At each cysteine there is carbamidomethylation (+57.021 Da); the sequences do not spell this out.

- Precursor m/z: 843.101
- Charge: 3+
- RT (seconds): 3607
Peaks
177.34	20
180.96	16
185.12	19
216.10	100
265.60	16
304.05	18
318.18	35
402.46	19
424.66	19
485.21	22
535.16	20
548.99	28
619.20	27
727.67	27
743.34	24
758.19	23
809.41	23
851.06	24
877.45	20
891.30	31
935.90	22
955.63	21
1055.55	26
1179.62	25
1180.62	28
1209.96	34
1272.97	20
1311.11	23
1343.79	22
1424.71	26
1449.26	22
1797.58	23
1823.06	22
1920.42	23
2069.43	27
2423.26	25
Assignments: y7+ = 809.41, y11+ = 1179.62, y13+ = 1424.71, b2+ = 216.10, y11+ M+1 = 1180.62
Putative peptide: TNIGFLMVNLNMGSILGPHWNAK (60%); else anything else (40%)

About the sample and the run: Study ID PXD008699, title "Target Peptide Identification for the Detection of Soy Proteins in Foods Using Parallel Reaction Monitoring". The material is from Glycine max. Experimental condition: material: seed (soy ingredient); extract: Tris-HCl urea DTT PVPP buffer, tryptic digest. The peptides result from digestion with trypsin. Instrument used: Q Exactive. Fragmentation used: HCD.